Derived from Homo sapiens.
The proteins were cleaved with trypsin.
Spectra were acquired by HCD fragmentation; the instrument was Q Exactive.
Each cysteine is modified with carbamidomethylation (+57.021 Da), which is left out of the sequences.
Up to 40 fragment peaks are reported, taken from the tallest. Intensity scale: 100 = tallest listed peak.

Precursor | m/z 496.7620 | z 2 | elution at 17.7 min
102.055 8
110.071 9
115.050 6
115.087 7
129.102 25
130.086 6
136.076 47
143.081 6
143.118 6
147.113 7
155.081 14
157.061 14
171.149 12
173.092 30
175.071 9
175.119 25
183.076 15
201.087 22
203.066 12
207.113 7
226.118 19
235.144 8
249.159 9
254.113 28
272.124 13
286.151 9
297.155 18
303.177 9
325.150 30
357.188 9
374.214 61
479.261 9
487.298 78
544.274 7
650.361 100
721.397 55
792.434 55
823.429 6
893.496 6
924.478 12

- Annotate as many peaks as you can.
  175.119 = y1 +R; 303.177 = y2 +Q; 374.214 = y3 +A; 487.298 = y4 +I; 650.361 = y5 +Y; 721.397 = y6 +A; 792.434 = y7 +A; 201.087 = b2 +EA; 272.124 = b3 +A; 286.151 = y2-NH3; 357.188 = y3-NH3; 183.076 = b2-H2O; 254.113 = b3-H2O; 325.150 = b4-H2O; 102.055 = a1; 173.092 = a2; 115.087 = int AA-CO; 143.081 = int AA; 136.076 = imm(Y)

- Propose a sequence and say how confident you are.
  EAAAYIAQR
Estimated confidence: 0.99

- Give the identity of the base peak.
  m/z 650.361 is y5: the last 5 residues (YIAQR), charge 1+.

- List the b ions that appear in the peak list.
  b2 and b3.